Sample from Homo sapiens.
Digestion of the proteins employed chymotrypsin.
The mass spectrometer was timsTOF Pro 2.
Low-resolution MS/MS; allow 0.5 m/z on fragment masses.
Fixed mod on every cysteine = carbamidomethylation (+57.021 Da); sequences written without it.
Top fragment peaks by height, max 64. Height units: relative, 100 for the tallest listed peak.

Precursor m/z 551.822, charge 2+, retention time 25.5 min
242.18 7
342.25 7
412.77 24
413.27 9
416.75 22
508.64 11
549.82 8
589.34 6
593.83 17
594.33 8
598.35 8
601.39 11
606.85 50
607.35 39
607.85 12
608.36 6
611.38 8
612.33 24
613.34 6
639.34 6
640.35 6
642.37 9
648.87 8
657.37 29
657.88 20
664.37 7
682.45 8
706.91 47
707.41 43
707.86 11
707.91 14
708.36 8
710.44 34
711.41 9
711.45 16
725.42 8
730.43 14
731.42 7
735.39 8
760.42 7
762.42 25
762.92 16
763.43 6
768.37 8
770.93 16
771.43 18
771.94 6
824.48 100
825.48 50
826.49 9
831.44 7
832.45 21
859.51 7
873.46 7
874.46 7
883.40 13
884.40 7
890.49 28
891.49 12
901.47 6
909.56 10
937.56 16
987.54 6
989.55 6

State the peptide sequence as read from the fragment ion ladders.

A precursor at m/z 551.822 with charge 2+ means a neutral mass of 1101.629 Da.

Reading from the C-terminal end, the y series starts at water plus a proton (19.018):
y(n) 762.42: +743.40 = residues left unassigned
y(n) 890.49: +128.07 = K/Q
y(n) 989.55: +99.06 = V
MH+ exceeds the last y ion by 113.09, corresponding to L/I

b ladder as read from the N-terminus, with a proton (1.007) as the base:
b(n) 611.38: +610.37 = residues left unassigned
b(n) 710.44: +99.06 = V
b(n) 824.48: +114.04 = N
b(n) 937.56: +113.08 = L/I
Subtract the last b ion from the whole peptide (MH+, less water): 147.07 = F

Across the two ladders, b 611.38 to the complement of y 762.42: 270.16 = a mass that would fit N + R

Partial sequence: LV(K/Q)[gap 270.16]VNLF. L stands for leucine or isoleucine, which have the same mass.

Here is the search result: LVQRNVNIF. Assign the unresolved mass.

270.16 = RN (calculated 270.144)
Calculated mass 1101.629 Da; observed 1101.629 Da.

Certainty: 0.99
Annotation: 762.42 y6, 890.49 y7, 989.55 y8, 611.38 b5, 710.44 b6, 824.48 b7, 412.77 b7++, 937.56 b8, 589.34 y5-NH3, 873.46 y7-NH3, 594.33 b5-NH3, 682.45 a6, 909.56 a8, 711.41 b6 M+1, 825.48 b7 M+1, 891.49 y7 M+1